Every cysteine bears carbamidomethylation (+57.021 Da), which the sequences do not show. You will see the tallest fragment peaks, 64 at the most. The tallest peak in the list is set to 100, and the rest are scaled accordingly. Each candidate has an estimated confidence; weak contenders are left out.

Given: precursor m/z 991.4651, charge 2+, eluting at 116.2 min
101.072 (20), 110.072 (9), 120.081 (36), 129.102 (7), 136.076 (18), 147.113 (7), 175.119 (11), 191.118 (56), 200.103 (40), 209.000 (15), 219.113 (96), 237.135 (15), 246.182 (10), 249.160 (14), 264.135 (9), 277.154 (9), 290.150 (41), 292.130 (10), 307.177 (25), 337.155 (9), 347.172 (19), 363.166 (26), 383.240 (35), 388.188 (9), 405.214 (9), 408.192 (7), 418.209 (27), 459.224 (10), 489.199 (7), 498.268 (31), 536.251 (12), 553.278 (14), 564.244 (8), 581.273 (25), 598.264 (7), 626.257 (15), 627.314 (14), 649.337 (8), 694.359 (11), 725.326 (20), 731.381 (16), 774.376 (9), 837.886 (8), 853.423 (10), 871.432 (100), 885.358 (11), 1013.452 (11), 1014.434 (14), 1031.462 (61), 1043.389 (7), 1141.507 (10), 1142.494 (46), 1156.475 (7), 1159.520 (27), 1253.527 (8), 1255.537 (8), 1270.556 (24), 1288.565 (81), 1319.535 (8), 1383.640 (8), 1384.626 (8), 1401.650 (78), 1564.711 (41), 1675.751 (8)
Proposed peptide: AFAQYLQ[Deamidated]QCPFEDHVK (0.99)
Elemental formula: C90H128N22O27S; Calculated monoisotopic mass: 1980.9040 Da; Precursor mass error: +5.9 ppm; Organism: Homo sapiens; Residues whose order the peaks leave open: A1-F2
Fragment ions:
101.072 20 immonium Q
110.072 9 immonium H
120.081 36 immonium F
129.102 7 y1-H2O
136.076 18 immonium Y
147.113 7 y1
175.119 11 none
191.118 56 a2
200.103 40 internal AQ
209.000 15 none
219.113 96 b2
237.135 15 internal HV
246.182 10 y2
249.160 14 internal YL-CO
264.135 9 internal QY-CO
277.154 9 internal YL
290.150 41 b3
292.130 10 internal QY
307.177 25 none
337.155 9 none
347.172 19 internal FAQ
363.166 26 internal AQY
383.240 35 y3
388.188 9 none
405.214 9 internal QYL
408.192 7 none
418.209 27 b4
459.224 10 none
489.199 7 internal PFED
498.268 31 y4
536.251 12 none
553.278 14 a5
564.244 8 b5-NH3
581.273 25 b5
598.264 7 none
626.257 15 internal PFEDH
627.314 14 y5
649.337 8 none
694.359 11 b6
725.326 20 internal PFEDHV
731.381 16 none
774.376 9 y6
837.886 8 y13-H2O^2+
853.423 10 y7-H2O
871.432 100 y7
885.358 11 none
1013.452 11 y8-H2O
1014.434 14 y8-NH3
1031.462 61 y8
1043.389 7 none
1141.507 10 y9-H2O
1142.494 46 y9-NH3
1156.475 7 none
1159.520 27 y9
1253.527 8 none
1255.537 8 none
1270.556 24 y10-H2O
1288.565 81 y10
1319.535 8 none
1383.640 8 y11-H2O
1384.626 8 y11-NH3
1401.650 78 y11
1564.711 41 y12
1675.751 8 y13-NH3

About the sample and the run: The biological material was derived from Homo sapiens. Experimental condition: material: stimulated saliva; extract: LysC and trypsin digest; method: nano-LC C18 reversed phase, Q Exactive HF, top12 DDA HCD. For these spectra the fragmentation method was HCD.